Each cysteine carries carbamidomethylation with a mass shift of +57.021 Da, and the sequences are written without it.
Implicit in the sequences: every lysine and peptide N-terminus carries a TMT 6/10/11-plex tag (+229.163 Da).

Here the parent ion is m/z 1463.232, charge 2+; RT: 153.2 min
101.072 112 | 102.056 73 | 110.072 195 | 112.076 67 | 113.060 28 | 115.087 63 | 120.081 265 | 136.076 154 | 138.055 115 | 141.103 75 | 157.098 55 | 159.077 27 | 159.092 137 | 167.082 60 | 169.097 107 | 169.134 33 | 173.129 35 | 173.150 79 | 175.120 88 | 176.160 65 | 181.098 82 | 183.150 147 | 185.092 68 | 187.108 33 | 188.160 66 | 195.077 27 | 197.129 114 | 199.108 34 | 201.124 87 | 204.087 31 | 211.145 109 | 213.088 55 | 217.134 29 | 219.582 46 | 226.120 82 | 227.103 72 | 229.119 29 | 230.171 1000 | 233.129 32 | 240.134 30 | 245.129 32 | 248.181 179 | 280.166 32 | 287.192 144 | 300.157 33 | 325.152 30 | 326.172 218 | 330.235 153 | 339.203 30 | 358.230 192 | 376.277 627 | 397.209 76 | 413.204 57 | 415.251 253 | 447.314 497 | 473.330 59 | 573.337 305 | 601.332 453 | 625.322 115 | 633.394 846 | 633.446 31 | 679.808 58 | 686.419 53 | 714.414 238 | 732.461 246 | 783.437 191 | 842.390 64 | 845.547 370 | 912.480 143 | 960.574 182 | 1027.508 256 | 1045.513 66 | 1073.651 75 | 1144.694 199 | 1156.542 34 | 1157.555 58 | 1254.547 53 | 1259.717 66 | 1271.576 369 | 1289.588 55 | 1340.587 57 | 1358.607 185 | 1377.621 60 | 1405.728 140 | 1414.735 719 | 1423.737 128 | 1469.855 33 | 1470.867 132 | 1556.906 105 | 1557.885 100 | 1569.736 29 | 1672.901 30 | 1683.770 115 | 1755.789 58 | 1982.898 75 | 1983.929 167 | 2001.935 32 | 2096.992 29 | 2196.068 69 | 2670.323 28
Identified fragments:
y1	376.28
y2	447.31
y3	633.39
y4	732.46
y5	845.55
y6	960.57
y7	1073.65
y8	1144.69
y9	1259.72
y11	1469.86
y12	1556.91
b1	287.19
b2	358.23
b3	415.25
b4	601.33
b5	714.41
b6-H3PO4	783.44
b7-H3PO4	912.48
b8-H3PO4	1027.51
b9-H3PO4	1156.54
b10-H3PO4	1271.58
b11-H3PO4	1358.61
b14-H3PO4	1683.77
a2	330.24
a4	573.34
a5	686.42
int(SP-CO)	157.10
int(SP-H2O)	167.08
int(PL-CO)	183.15
int(SP)	185.09
int(LD-CO)	201.12
int(PL)	211.15
int(LD)	229.12
int(LDA)	300.16
int(PLD)	326.17
int(PLDA)	397.21
int(DSPL)	413.20
int(PLDALD)	625.32
imm. E	102.06
imm. W	159.09
whole tag	230.17
Top hit: GAGWLS(ph)EDEDSPLDALDLVWAK (prob. 98%)
Modifications: phosphorylation on S6; Chemical formula: C123[13C]8H200N27[15N]2O44P; Theoretical neutral mass: 2924.4251 Da; Bond coverage: 16 of 21; Source protein: Peregrin (Brpf1, B2RRD7); Protein positions: 1069-1090; Species: Mus musculus; Order not fixed by the main ion series: S6-D10, P12-L13

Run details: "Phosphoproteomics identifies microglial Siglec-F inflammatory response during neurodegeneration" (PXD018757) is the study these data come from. Source organism: Mus musculus. Recorded for this sample: method: TMT labelled, phosphopeptide enrichment, LC-MS/MS. Proteins were subjected to digestion with trypsin. For these spectra the fragmentation method was HCD.